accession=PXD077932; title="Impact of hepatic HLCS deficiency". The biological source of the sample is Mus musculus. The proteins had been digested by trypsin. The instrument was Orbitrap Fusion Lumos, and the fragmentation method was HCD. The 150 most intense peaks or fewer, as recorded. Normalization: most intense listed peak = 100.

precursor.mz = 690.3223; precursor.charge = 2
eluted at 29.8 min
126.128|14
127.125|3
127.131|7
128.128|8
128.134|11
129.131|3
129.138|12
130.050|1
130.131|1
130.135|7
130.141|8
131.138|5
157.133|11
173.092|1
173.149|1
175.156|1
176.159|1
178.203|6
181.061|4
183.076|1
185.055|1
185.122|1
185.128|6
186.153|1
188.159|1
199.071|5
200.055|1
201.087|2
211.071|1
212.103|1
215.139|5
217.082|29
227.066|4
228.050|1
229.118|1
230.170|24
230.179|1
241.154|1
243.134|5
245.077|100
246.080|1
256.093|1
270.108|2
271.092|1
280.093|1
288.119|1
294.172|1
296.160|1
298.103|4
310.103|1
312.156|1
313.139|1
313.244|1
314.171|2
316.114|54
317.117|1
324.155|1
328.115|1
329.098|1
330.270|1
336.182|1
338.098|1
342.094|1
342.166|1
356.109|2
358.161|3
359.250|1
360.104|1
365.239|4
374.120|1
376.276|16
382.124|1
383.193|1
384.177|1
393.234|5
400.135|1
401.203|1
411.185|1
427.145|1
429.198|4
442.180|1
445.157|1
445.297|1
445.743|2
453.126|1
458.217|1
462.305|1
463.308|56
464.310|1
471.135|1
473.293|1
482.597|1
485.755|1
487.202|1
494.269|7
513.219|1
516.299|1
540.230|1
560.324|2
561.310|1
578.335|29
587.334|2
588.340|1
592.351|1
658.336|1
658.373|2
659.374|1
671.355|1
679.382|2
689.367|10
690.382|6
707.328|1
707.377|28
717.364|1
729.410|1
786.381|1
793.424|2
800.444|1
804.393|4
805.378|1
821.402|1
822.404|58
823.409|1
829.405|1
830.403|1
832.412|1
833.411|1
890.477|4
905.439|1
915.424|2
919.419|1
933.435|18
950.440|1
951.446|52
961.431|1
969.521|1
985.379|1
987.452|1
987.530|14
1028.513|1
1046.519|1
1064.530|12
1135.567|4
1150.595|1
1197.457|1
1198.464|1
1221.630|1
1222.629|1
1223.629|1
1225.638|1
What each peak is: 376.276 y1; 463.308 y2; 578.335 y3; 707.377 y4; 822.404 y5; 951.446 y6; 1064.530 y7; 1135.567 y8; 245.077 b2; 316.114 b3; 429.198 b4; 359.250 y1-NH3; 445.297 y2-H2O; 560.324 y3-H2O; 561.310 y3-NH3; 689.367 y4-H2O; 804.393 y5-H2O; 805.378 y5-NH3; 933.435 y6-H2O; 1046.519 y7-H2O; 227.066 b2-H2O; 298.103 b3-H2O; 411.185 b4-H2O; 540.230 b5-H2O; 217.082 a2; 288.119 a3; 401.203 a4; 157.133 int(AL-CO); 173.092 int(EA-CO); 183.076 int(EA-H2O); 185.128 int(AL); 201.087 int(EA); 215.139 int(LE-CO); 243.134 int(LE); 296.160 int(EAL-H2O); 314.171 int(EAL); 342.094 int(DED-H2O); 356.109 int(EDE-H2O); 358.161 int(LED); 360.104 int(DED); 374.120 int(EDE); 487.202 int(LEDE); 230.170 cleaved tag; 126.128 reporter; 127.125 reporter; 127.131 reporter; 128.128 reporter; 128.134 reporter; 129.131 reporter; 129.138 reporter; 130.131 reporter; 130.135 reporter; 130.141 reporter; 131.138 reporter; 246.080 b2 isotope; 317.117 b3 isotope; 464.310 y2 isotope; 823.409 y5 isotope
Best match: DEALEDEDSK[TMT6plex]
Confidence: 0.99
Not ruled out: none close
PTMs: a TMT 6/10/11-plex tag on K10; Cleavages seen: 8 of 9; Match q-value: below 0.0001; From protein: Eukaryotic translation initiation factor 2 subunit 2 (Eif2s2, Q99L45); Position in protein: 143-152; Measured neutral mass: 1378.630 Da